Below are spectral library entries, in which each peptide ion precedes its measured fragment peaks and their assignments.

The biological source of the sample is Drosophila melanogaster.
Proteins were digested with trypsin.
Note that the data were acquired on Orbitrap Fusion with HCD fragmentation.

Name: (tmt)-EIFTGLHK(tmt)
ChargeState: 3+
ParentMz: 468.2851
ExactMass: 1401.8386
x: [120.081, 143.118, 156.077, 166.061, 176.159, 188.159, 201.087, 202.084, 211.657, 218.150, 219.146, 222.654, 229.166, 230.170, 231.112, 233.164, 234.123, 234.168, 248.165, 248.180, 251.150, 256.669, 257.170, 288.134, 290.161, 296.194, 308.171, 313.243, 313.712, 321.152, 324.704, 330.269, 331.217, 331.253, 337.707, 338.182, 342.223, 351.704, 355.208, 356.206, 358.218, 359.212, 359.247, 360.709, 375.271, 376.275, 380.214, 386.259, 392.747, 444.301, 454.286, 462.282, 466.281, 471.294, 471.312, 472.296, 495.323, 512.331, 513.334, 523.297, 591.369, 619.364, 623.363, 626.418, 676.386, 676.422, 683.439, 692.417, 702.401, 705.412, 720.412, 733.407, 749.438, 759.423, 776.429, 777.433, 784.487, 862.523, 890.517, 931.556]
height: [24, 2, 7, 2, 2, 2, 1, 1, 1, 1, 1, 1, 1, 44, 4, 1, 2, 4, 5, 2, 2, 1, 72, 1, 1, 1, 1, 2, 3, 2, 2, 2, 9, 3, 1, 1, 3, 10, 3, 3, 1, 47, 3, 1, 2, 100, 1, 3, 3, 14, 1, 1, 1, 1, 1, 70, 3, 1, 61, 1, 9, 35, 2, 5, 6, 1, 11, 5, 7, 1, 22, 8, 4, 13, 1, 64, 6, 12, 12, 2]
label: ["imm F", null, null, null, null, null, null, null, null, null, null, null, null, "whole tag", null, null, null, null, null, null, "LH internal", null, "y2++", null, null, null, "GLH internal", null, "y3++", null, null, null, "a1+", null, null, null, "y4++", null, null, null, null, "b1+", "y1-NH3+", null, null, "y1+", null, null, "y5++", "a2+", "b2-H2O+", "parent-H2O+++", "y6++", null, null, "b2+", "y2-H2O+", null, "y2+", null, "a3+", "b3+", null, "y3+", null, null, "y4+", "a4+", "b4-H2O+", null, "b4+", null, "a5+", "b5-H2O+", null, "b5+", "y5+", "a6+", "b6+", "y6+"]
Estimated probability: 0.99

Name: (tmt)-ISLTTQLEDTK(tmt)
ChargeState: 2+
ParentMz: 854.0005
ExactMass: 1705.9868
x: [120.081, 136.075, 138.055, 173.149, 173.390, 175.119, 175.156, 176.159, 186.152, 188.159, 204.086, 226.118, 229.166, 230.113, 230.170, 248.180, 273.211, 301.206, 301.243, 313.243, 315.258, 329.238, 331.217, 341.707, 343.253, 345.195, 349.243, 354.176, 358.227, 359.212, 376.274, 377.237, 386.295, 402.290, 412.274, 414.289, 430.285, 433.296, 447.312, 448.274, 451.755, 459.312, 460.267, 463.307, 474.265, 476.319, 477.322, 515.374, 523.342, 525.359, 530.806, 538.330, 543.369, 554.348, 576.333, 590.404, 592.349, 600.390, 616.421, 626.405, 644.416, 682.406, 701.438, 703.380, 717.469, 721.391, 727.452, 735.422, 745.464, 762.491, 778.435, 790.464, 810.465, 831.989, 834.477, 844.994, 845.528, 873.522, 945.505, 962.534, 986.606, 1017.519, 1063.580, 1079.583, 1115.648, 1164.627, 1230.674, 1277.710, 1331.721, 1346.730, 1349.725, 1364.742, 1453.764, 1477.819, 1478.824, 1531.842, 1532.846, 1533.851, 1548.863, 1549.865]
height: [2, 2, 6, 4, 2, 7, 3, 6, 4, 6, 2, 2, 4, 2, 100, 10, 4, 2, 3, 2, 21, 6, 2, 2, 26, 2, 2, 2, 3, 3, 28, 3, 2, 4, 3, 2, 25, 4, 2, 2, 2, 2, 3, 2, 6, 2, 63, 9, 7, 4, 3, 7, 14, 2, 3, 2, 13, 3, 2, 2, 14, 4, 2, 2, 2, 10, 3, 3, 8, 3, 2, 15, 8, 3, 11, 6, 2, 15, 3, 6, 8, 2, 10, 2, 6, 13, 13, 4, 2, 2, 2, 13, 2, 2, 2, 2, 2, 2, 6, 10]
label: [null, null, null, null, null, null, null, null, null, null, null, null, null, "TQ internal", "whole tag", null, null, null, null, null, "a1+", null, null, null, "b1+", null, null, null, null, null, "y1+", null, null, "a2+", "b2-H2O+", null, "b2+", null, null, null, null, "y2-H2O+", null, null, null, null, "y2+", "a3+", null, "b3-H2O+", null, null, "b3+", null, null, null, "y3+", null, "a4+", "b4-H2O+", "b4+", null, null, "y4-H2O+", "a5+", "y4+", "b5-H2O+", null, "b5+", null, null, null, null, null, "y5+", "parent-H2O++", "a6+", "b6+", "y6-NH3+", "y6+", "b7+", null, "y7+", null, "b8+", "y8+", "b9+", "y9+", "b10+", "y10-H2O+", null, "y10+", null, null, null, null, null, null, null, null]
Estimated probability: 0.99